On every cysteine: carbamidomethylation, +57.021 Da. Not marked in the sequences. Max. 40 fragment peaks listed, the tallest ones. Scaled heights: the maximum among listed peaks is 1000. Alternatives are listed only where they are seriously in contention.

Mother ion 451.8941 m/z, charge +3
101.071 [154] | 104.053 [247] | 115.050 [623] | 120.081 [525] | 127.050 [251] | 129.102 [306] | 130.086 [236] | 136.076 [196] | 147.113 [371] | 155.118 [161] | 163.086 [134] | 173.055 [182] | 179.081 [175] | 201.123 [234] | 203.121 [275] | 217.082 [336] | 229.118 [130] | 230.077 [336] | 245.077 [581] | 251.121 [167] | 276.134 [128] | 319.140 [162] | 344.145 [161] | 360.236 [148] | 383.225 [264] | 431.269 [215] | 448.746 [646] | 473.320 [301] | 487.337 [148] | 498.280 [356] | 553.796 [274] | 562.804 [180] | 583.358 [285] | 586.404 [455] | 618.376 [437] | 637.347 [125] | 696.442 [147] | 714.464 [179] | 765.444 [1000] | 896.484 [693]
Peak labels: y1 147.113; y4 487.337; y5 618.376; y6 765.444; y6^2+ 383.225; y7 896.484; y7^2+ 448.746; y8^2+ 498.280; y9^2+ 562.804; b2 115.050; b3 230.077; y1-18 129.102; y1-17 130.086; y2-17 201.123; y9-18^2+ 553.796; int GD 173.055; int DE-28 217.082; int EV 229.118; int DE 245.077; int DEV 344.145; M immonium 104.053; F immonium 120.081
Putative IDs:
#1 GGDEVMFMRIAK (0.99)
Modifications: none
Calculated monoisotopic mass: 1352.6581 Da
Bond coverage: 8 of 11
Source protein: Translocation protein SEC63 homolog (SEC63, Q9UGP8)
Location: 136-147
Organism: Homo sapiens
Order not fixed by the main ion series: R9-A11

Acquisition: This one is from Homo sapiens. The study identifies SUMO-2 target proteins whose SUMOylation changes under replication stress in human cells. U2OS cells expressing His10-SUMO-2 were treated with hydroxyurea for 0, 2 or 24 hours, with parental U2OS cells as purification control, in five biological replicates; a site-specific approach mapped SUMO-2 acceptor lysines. The sample: strain: U2OS; treatment: hydroxyurea; time: 2 h; extract: His10-SUMO-2 conjugate purification (denaturing). Digest: trypsin. Fragmentation technique: HCD.